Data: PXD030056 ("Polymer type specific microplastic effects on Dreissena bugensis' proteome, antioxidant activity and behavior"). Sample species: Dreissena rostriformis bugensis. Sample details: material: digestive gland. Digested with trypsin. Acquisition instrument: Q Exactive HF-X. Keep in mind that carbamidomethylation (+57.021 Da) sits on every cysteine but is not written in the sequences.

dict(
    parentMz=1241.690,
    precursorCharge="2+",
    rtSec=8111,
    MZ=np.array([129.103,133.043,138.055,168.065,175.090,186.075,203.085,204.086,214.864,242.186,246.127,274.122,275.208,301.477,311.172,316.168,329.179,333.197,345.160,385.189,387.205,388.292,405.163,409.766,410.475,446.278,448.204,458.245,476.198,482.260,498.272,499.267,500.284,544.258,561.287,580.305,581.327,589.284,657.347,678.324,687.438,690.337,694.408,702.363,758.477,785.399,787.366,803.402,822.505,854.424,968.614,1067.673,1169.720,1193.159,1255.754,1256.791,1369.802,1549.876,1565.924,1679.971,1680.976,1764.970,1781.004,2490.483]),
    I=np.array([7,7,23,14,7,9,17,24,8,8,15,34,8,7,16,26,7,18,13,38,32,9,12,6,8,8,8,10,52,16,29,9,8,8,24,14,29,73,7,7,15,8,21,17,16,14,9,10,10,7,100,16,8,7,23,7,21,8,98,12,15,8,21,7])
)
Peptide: AMICIITNPVNSTVPIAAEVLKK
Estimated probability: 99%
Modified residues: only the fixed ones | Elemental formula: C110H192N28O32S2 | Monoisotopic mass: 2481.3699 Da | Explained intensity: 67% | Bonds covered: 15 of 22 | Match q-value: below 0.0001
Assignments:
968.614 → y9
1565.924 → y15
589.284 → b5
476.198 → b4
274.122 → int. IC
387.205 → int. ICI
581.327 → int. PIAAEV
316.168 → b3
561.287 → a5
1255.754 → y12
1781.004 → y17
1369.802 → y13
702.363 → b6
203.085 → b2
311.172 → int. NPV
482.260 → int. PIAAE
1067.673 → y10
758.477 → y7
1680.976 → y16 M+1
687.438 → y6
246.127 → int. IC-CO
785.399 → b7-H2O
1679.971 → y16
405.163 → int. MIC
388.292 → y3
448.204 → a4
242.186 → int. LK
275.208 → y2
129.103 → y1-H2O
329.179 → int. ITN
133.043 → imm. C(cam)
175.090 → a2